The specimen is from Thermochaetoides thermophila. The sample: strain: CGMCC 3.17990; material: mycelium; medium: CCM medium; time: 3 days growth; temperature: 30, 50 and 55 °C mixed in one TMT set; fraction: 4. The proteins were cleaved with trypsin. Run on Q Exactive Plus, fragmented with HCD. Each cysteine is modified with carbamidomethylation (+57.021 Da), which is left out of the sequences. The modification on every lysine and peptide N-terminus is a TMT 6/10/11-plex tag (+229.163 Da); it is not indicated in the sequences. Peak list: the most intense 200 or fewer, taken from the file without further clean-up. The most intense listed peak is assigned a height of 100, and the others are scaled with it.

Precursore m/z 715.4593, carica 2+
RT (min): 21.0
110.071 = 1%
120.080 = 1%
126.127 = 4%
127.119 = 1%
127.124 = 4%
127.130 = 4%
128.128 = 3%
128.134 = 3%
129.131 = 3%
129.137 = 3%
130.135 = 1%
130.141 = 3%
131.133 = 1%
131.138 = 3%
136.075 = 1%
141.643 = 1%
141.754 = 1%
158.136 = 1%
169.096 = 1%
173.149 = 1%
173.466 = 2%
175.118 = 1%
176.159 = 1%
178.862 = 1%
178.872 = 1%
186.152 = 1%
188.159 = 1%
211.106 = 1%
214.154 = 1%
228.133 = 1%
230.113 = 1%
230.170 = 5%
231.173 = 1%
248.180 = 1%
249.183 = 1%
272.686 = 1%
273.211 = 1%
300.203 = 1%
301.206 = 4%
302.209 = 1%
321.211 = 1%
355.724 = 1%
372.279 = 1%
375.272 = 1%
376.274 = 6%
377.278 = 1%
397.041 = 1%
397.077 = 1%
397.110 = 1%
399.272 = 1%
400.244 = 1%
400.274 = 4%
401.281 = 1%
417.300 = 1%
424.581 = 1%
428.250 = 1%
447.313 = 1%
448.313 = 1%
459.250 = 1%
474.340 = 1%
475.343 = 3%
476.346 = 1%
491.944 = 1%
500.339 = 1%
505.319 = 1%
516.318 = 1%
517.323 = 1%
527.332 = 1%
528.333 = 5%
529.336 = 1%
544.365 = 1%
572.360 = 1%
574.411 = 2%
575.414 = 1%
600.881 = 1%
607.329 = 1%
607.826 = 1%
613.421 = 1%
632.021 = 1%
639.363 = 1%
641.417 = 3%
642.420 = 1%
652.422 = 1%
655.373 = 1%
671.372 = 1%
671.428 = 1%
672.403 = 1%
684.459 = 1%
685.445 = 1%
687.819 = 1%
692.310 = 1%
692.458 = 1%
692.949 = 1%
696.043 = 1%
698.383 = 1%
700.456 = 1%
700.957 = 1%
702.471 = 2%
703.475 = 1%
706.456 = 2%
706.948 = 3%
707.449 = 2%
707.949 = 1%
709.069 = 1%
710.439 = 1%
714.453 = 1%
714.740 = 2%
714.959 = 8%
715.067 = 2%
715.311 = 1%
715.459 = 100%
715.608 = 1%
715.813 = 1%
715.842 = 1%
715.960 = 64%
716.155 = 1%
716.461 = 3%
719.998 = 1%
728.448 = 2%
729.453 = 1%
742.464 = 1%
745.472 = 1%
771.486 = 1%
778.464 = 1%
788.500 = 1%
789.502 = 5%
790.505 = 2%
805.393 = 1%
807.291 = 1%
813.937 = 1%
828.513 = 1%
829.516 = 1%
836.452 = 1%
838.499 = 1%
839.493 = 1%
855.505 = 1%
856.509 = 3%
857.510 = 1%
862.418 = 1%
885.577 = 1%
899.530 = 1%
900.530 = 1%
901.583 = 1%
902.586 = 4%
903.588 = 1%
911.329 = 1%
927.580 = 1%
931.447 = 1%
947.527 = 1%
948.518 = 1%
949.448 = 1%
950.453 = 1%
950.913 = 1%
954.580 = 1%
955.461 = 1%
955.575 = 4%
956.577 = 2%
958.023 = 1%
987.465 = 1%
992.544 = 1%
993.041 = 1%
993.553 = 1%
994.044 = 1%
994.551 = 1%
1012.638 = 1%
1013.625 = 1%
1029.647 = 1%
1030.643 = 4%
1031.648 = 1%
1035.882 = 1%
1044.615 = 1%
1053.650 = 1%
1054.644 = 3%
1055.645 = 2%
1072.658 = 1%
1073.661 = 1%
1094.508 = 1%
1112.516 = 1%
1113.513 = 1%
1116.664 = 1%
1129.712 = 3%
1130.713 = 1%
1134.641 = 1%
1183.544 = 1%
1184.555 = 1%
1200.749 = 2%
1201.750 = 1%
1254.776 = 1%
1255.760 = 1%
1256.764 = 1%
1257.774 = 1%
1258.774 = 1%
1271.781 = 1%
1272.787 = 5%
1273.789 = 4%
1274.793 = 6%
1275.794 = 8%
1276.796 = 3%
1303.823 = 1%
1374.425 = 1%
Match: AVQLSQVVK (confidence 99%)
Modified residues: only the fixed ones; Theoretical neutral mass: 1428.9070 Da; Mass error: -2.1 ppm; Share of listed intensity explained: 61%; Cleavages seen: 8 of 8; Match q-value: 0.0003; Protein match: Succinate--CoA ligase [ADP-forming] subunit beta, mitochondrial (CTHT_0005390, G0RY46); Position in protein: 867-875; Stretches of unproven order: none
Assigned peaks:
mz,ion
126.127,tag reporter
127.119,tag reporter
127.124,tag reporter
127.130,tag reporter
128.128,tag reporter
128.134,tag reporter
129.131,tag reporter
129.137,tag reporter
130.135,tag reporter
130.141,tag reporter
131.133,tag reporter
131.138,tag reporter
228.133,int. VQ
230.170,cleaved tag
231.173,cleaved tag isotope
273.211,a1+
301.206,b1+
302.209,b1+ isotope
372.279,a2+
376.274,y1+
377.278,y1+ isotope
400.274,b2+
401.281,b2+ isotope
428.250,int. VQLS
475.343,y2+
476.346,y2+ isotope
500.339,a3+
528.333,b3+
529.336,b3+ isotope
574.411,y3+
575.414,y3+ isotope
613.421,a4+
641.417,b4+
642.420,b4+ isotope
684.459,y4-H2O+
685.445,y4-NH3+
700.456,a5+
702.471,y4+
703.475,y4+ isotope
706.456,precursor-H2O++
706.948,precursor-NH3++
707.449,precursor-NH3++ isotope
707.949,precursor-NH3++ 2nd isotope
710.439,b5-H2O+
715.459,precursor++
728.448,b5+
729.453,b5+ isotope
771.486,y5-H2O+
789.502,y5+
790.505,y5+ isotope
828.513,a6+
829.516,a6+ isotope
838.499,b6-H2O+
856.509,b6+
857.510,b6+ isotope
902.586,y6+
903.588,y6+ isotope
927.580,a7+
955.575,b7+
956.577,b7+ isotope
1012.638,y7-H2O+
1013.625,y7-NH3+
1030.643,y7+
1031.648,y7+ isotope
1054.644,b8+
1055.645,b8+ isotope
1129.712,y8+
1130.713,y8+ isotope